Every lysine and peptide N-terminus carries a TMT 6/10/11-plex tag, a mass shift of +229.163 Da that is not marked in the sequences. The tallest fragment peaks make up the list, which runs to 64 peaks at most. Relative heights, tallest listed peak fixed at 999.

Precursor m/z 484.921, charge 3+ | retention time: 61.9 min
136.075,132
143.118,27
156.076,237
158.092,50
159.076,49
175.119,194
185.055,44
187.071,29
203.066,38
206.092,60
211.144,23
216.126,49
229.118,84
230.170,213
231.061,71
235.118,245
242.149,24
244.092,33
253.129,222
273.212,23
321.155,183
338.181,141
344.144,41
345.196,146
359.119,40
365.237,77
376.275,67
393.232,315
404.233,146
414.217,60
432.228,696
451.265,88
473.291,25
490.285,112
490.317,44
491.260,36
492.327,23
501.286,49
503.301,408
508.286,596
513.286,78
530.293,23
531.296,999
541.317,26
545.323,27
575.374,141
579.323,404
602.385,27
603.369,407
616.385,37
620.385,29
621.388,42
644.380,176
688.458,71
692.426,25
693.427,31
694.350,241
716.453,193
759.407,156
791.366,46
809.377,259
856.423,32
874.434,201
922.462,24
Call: DSVLDDAGLYR (prob. 99%)
Formula: C60[13C]4H102N15[15N]O22 | Share of listed intensity explained: 70% | Measured neutral mass: 1451.741 Da | Order taken from the database: none
Fragment annotation:
136.075,132 = imm Y
143.118,27 = ?
156.076,237 = ?
158.092,50 = y1-NH3+
159.076,49 = internal DA-CO
175.119,194 = y1+
185.055,44 = ?
187.071,29 = internal DA
203.066,38 = internal DD-CO
206.092,60 = ?
211.144,23 = ?
216.126,49 = ?
229.118,84 = internal LD
230.170,213 = intact tag
231.061,71 = internal DD
235.118,245 = ?
242.149,24 = internal AGL
244.092,33 = internal DAG
253.129,222 = ?
273.212,23 = ?
321.155,183 = y2-NH3+
338.181,141 = y2+
344.144,41 = internal LDD
345.196,146 = b1+
359.119,40 = internal DDAG
365.237,77 = ?
376.275,67 = ?
393.232,315 = ?
404.233,146 = a2+
414.217,60 = b2-H2O+
432.228,696 = b2+
451.265,88 = y3+
473.291,25 = ?
490.285,112 = ?
490.317,44 = ?
491.260,36 = y4-NH3+
492.327,23 = ?
501.286,49 = ?
503.301,408 = a3+
508.286,596 = y4+
513.286,78 = b3-H2O+
530.293,23 = ?
531.296,999 = b3+
541.317,26 = ?
545.323,27 = ?
575.374,141 = ?
579.323,404 = y5+
602.385,27 = ?
603.369,407 = ?
616.385,37 = a4+
620.385,29 = ?
621.388,42 = ?
644.380,176 = b4+
688.458,71 = ?
692.426,25 = ?
693.427,31 = ?
694.350,241 = y6+
716.453,193 = ?
759.407,156 = b5+
791.366,46 = y7-H2O+
809.377,259 = y7+
856.423,32 = b6-H2O+
874.434,201 = b6+
922.462,24 = y8+

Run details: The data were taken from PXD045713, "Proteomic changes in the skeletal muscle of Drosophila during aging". Sampled organism(s): Drosophila melanogaster. Sample conditions: run type: fraction series; strain: w1118; material: thorax (skeletal muscle), male; mixed conditions: age 1 week and 8 weeks; fraction: 3. Digestion enzyme: trypsin. How were the spectra acquired? On Orbitrap Fusion, using HCD.